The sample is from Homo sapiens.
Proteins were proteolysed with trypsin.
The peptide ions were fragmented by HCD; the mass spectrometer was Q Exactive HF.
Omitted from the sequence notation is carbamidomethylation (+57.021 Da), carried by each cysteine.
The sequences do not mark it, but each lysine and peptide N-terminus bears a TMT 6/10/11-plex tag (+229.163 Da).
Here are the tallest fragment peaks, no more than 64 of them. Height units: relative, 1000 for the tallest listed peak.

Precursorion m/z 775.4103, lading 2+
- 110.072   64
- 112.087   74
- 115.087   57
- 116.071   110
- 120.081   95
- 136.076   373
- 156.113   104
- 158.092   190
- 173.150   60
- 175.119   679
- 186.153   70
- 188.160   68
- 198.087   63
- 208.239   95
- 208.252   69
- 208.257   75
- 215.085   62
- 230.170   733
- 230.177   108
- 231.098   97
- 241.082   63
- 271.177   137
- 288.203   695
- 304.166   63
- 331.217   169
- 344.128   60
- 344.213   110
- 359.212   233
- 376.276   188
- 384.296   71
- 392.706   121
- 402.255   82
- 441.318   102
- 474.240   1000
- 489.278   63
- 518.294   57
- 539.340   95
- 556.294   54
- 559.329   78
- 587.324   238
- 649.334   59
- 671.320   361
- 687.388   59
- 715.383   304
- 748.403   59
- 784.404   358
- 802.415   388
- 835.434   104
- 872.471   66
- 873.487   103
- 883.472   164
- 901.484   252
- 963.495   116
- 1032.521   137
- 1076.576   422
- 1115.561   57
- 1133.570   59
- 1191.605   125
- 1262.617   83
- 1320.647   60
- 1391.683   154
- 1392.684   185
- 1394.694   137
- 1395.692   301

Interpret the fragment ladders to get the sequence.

At charge 2+, a precursor m/z of 775.4103 gives a neutral mass of 1548.806 Da.

y series | from C-terminus | start H2O + H+ (19.018):
y1 175.119: +156.101 = R
y2 288.203: +113.084 = L/I
y4 518.294: +230.091 = tentatively E + T, or M + V, order unknown
y5 649.334: +131.040 = M
y6 748.403: +99.069 = V
y7 835.434: +87.031 = S
y8 963.495: +128.061 = Q
y9 1076.576: +113.081 = L/I
y10 1191.605: +115.029 = D
Gap from the last y ion to MH+: 358.21 = E with the terminal +229.16

b ladder (N-terminus first), start = proton (1.007):
b1 359.212: +358.205 = E with the terminal +229.16
b2 474.240: +115.028 = D
b3 587.324: +113.084 = L/I
b4 715.383: +128.059 = Q
b5 802.415: +87.032 = S
b6 901.484: +99.069 = V
b7 1032.521: +131.037 = M
b8 1133.570: +101.049 = T
b9 1262.617: +129.047 = E
Delta (MH+ - H2O - last b): 269.19 = tentatively L/I + R, order unknown

EDIQSVMTEIR matches; calculated mass 1548.802 Da. The ladders do not distinguish L from I.

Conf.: 99%
Fragment matches: 112.087 -> imm(R-NH3); 158.092 -> y1-NH3; 175.119 -> y1; 230.170 -> whole tag; 231.098 -> int. TE; 271.177 -> y2-NH3; 288.203 -> y2; 331.217 -> a1; 359.212 -> b1; 474.240 -> b2; 518.294 -> y4; 559.329 -> a3; 587.324 -> b3; 649.334 -> y5; 687.388 -> a4; 715.383 -> b4; 748.403 -> y6; 784.404 -> b5-H2O; 802.415 -> b5; 835.434 -> y7; 873.487 -> a6; 883.472 -> b6-H2O; 901.484 -> b6; 963.495 -> y8; 1032.521 -> b7; 1076.576 -> y9; 1115.561 -> b8-H2O; 1133.570 -> b8; 1191.605 -> y10; 1262.617 -> b9